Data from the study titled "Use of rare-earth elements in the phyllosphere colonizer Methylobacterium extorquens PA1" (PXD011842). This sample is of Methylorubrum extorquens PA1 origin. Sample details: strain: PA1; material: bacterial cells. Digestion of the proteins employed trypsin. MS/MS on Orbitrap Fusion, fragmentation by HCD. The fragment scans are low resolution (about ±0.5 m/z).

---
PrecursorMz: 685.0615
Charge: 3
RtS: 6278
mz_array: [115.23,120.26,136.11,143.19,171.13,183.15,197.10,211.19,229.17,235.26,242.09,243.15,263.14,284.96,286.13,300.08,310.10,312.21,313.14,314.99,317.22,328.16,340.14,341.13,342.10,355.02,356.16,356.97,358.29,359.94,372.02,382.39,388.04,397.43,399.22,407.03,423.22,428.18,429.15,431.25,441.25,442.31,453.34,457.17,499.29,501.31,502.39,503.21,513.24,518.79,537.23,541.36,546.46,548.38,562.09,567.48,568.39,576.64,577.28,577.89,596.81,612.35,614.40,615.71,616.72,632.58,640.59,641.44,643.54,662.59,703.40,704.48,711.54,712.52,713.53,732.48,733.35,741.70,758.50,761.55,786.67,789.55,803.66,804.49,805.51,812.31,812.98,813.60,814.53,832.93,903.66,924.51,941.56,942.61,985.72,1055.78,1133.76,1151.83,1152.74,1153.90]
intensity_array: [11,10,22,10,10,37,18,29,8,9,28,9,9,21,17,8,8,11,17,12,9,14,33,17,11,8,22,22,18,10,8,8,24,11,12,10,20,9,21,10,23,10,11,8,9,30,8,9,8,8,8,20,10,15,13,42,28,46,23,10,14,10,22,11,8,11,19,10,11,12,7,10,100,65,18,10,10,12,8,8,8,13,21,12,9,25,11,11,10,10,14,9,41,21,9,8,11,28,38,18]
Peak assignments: y3 317.22 | y4 388.04 | y5 501.31 | y6 614.40 | y7 711.54 | y8 812.31 | y9 941.56 | y11(2+) 576.64 | y15(2+) 813.60 | b2 143.19 | b3 242.09 | b4 313.14 | b5 428.18 | b6 541.36 | y2-NH3 229.17 | y10-H2O(2+) 518.79 | y11-H2O(2+) 567.48 | immonium Y 136.11 | y5 13C 502.39 | y9 13C 942.61
ID: AAVADIVYVPLETPLLAAAR (99%)
Monoisotopic mass: 2052.1619 Da | Error: +0.4 ppm | Backbone bonds with an ion: 13 of 19 | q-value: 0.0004 | From protein: Shikimate dehydrogenase (NADP(+)) (aroE, B7KUC5) | Species: Methylorubrum extorquens | Order not shown by the fragments: V7-V9, P10-L11, A18-R20